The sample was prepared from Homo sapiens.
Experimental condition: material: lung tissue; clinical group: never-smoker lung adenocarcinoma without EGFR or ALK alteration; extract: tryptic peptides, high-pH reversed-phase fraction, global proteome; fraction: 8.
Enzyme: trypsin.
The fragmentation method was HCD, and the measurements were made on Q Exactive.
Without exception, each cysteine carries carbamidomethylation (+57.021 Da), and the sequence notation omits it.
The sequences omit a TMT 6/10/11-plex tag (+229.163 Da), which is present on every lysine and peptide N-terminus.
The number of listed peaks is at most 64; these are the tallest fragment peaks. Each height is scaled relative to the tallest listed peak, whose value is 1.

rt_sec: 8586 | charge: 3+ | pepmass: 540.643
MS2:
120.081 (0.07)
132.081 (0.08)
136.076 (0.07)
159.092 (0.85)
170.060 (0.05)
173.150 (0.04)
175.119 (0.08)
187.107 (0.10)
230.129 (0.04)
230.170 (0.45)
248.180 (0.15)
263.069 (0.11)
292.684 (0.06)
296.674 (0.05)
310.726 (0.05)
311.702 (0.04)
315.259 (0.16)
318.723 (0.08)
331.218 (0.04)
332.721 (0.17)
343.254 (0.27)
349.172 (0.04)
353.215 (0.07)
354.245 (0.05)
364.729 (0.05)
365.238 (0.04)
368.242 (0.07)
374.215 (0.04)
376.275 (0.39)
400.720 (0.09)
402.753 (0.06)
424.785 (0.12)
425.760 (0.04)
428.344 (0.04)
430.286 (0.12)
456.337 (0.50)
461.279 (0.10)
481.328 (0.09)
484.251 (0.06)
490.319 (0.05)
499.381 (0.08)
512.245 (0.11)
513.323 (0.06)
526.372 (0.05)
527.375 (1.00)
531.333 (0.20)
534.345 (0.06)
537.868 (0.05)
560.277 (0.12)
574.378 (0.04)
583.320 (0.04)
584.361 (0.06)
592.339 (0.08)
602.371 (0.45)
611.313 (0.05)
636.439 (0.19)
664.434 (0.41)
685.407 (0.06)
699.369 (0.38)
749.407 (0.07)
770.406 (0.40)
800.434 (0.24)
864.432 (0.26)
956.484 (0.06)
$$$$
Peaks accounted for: y1 +K at 376.275, y3 +CY at 699.369, y4 +A at 770.406, y5 +W at 956.484, b1 +I at 343.254, b2 +L at 456.337, b3 +A at 527.375, b4 +H at 664.434, b4 2+ at 332.721, b5 2+ +W at 425.760, b6 2+ +A at 461.279, a1 at 315.259, a2 at 428.344, a3 at 499.381, a4 at 636.439, Imm-Y at 136.076, Imm-W at 159.092, whole tag at 230.170
Top candidate: ILAHWACYK [almost certain, 99%]
Mods: only the fixed ones; Chemical formula: C71[13C]8H120N16[15N]2O16S; Share of listed intensity explained: 58%; Backbone bonds with an ion: 7 of 8; Taxon: Homo sapiens